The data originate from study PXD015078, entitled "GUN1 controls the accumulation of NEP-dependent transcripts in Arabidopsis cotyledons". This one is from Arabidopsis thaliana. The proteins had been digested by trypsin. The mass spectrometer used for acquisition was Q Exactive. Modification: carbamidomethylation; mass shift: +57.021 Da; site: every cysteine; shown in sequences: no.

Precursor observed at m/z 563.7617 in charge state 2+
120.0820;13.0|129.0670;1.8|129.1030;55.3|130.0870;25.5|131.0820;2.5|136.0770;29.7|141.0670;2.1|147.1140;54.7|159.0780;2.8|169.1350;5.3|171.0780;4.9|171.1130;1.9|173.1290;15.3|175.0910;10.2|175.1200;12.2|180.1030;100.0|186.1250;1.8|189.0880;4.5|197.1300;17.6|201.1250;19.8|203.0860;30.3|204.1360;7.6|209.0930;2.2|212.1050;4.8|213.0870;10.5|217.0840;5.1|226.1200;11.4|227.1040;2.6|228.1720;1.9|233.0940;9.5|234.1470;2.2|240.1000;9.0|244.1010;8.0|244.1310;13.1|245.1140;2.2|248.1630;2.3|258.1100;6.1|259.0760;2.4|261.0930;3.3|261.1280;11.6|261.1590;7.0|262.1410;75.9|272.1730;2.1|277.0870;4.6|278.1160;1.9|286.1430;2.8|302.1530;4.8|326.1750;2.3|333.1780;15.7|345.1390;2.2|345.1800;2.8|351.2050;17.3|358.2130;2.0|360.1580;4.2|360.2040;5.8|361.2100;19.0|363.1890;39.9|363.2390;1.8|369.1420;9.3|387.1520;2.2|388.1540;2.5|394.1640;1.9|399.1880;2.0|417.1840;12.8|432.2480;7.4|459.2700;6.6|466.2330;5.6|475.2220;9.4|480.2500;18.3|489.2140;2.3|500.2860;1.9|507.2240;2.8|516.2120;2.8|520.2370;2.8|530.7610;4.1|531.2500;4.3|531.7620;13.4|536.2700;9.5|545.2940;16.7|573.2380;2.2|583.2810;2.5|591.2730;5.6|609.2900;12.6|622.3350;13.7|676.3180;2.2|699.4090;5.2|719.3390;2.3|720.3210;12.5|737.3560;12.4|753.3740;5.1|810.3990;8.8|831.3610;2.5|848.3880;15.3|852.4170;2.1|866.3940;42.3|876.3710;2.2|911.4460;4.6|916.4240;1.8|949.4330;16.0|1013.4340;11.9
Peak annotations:
y1: 147.1140
y2: 262.1410
y3: 333.1780
y4: 480.2500
y5: 609.2900
y6: 737.3560
y7: 866.3940
y8: 1013.4340
y8^2: 507.2240
b2: 261.1280
y1-H2O: 129.1030
y1-NH3: 130.0870
y2-H2O: 244.1310
y2-NH3: 245.1140
y5-H2O: 591.2730
y6-H2O: 719.3390
y6-NH3: 720.3210
y7-H2O: 848.3880
y8-CH4SO: 949.4330
y8-CH4SO^2: 475.2220
b2-CH4SO: 197.1300
b3-CH4SO: 326.1750
parent-CH4SO^2: 531.7620
internal-EQE-H2O: 369.1420
internal-EQE: 387.1520
F immonium: 120.0820
Best candidate: LM(ox)EQEFADK (0.99)
Elemental formula: C48H75N11O18S
Precursor error: +6.8 ppm
Cleavages seen: 8 of 8
Precursor neutral mass: 1125.509 Da